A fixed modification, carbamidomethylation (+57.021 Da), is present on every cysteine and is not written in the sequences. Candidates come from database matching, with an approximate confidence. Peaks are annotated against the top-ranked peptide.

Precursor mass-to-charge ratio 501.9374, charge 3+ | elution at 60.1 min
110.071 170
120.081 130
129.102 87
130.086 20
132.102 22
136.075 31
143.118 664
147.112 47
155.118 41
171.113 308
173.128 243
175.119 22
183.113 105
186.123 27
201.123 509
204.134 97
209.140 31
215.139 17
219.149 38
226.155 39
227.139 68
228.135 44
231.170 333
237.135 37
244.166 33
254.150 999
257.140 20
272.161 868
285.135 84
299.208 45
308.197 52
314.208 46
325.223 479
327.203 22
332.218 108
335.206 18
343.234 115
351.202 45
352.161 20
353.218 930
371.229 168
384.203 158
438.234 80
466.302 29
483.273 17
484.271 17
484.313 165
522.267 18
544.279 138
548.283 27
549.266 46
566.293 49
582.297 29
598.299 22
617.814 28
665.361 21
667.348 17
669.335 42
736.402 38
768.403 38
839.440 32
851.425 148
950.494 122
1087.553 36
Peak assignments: 147.112 is y1 +K, 204.134 is y2 +G, 351.202 is y3 +F, 438.234 is y4 +S, 566.293 is y5 +Q, 665.361 is y6 +V, 736.402 is y7 +A, 851.425 is y8 +D, 950.494 is y9 +V, 1087.553 is y10 +H, 544.279 is y10++, 617.814 is y11++ +F, 667.348 is y12++ +V, 171.113 is b2 +GI, 768.403 is b7, 839.440 is b8 +A, 129.102 is y1-H2O, 130.086 is y1-NH3, 186.123 is y2-H2O, 548.283 is y5-H2O, 549.266 is y5-NH3, 143.118 is a2, 352.161 is int. HVD, 384.203 is int. VFH, 483.273 is int. VFHV, 110.071 is imm H, 120.081 is imm F
Suggested sequence: GIVFHVDAVQSFGK
Est. probability: 99%
Calculated monoisotopic mass: 1502.7882 Da | Share of listed intensity explained: 31% | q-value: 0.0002

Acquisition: The peptides result from digestion with trypsin. Which instrument and fragmentation? Orbitrap Exploris 480 and HCD.